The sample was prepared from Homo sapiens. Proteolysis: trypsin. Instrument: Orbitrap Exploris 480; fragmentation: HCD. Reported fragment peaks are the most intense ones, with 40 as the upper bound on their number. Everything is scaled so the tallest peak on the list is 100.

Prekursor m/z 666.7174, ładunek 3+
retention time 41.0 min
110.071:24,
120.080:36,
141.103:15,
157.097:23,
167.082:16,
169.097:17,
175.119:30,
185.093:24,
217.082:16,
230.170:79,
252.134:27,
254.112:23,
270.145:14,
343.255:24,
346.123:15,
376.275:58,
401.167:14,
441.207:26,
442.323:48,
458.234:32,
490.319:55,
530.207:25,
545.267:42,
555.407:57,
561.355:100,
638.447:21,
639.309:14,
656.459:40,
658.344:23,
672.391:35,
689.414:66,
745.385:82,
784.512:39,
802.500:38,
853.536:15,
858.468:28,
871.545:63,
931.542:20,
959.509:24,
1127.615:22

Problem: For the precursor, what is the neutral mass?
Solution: Applying (m/z − 1.00728) × 3 yields 1997.130 Da.

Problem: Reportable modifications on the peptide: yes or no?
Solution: The answer is yes: a TMT 6/10/11-plex tag on the N-terminus.

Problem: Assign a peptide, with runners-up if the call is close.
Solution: [TMT6plex]-IVLTQSPATLSLSPGER
Confidence: 99%
Alternatives: nothing close

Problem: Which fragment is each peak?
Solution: PA-28 internal at 141.103, SP-28 internal at 157.097, SP-18 internal at 167.082, PA internal at 169.097, y1 at 175.119, SP internal at 185.093, intact tag at 230.170, PAT-18 internal at 252.134, PAT internal at 270.145, b1 at 343.255, y4-17 at 441.207, b2 at 442.323, y4 at 458.234, y5 at 545.267, b3 at 555.407, b4-18 at 638.447, b4 at 656.459, y6 at 658.344, y7 at 745.385, b5 at 784.512, b6-18 at 853.536, y8 at 858.468, b6 at 871.545, y9 at 959.509, y11 at 1127.615

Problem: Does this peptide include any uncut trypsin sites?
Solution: It has none.

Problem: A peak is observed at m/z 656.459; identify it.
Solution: The ion b4 gives the peak at m/z 656.459; it corresponds to the first 4 residues (IVLT), charge 1+.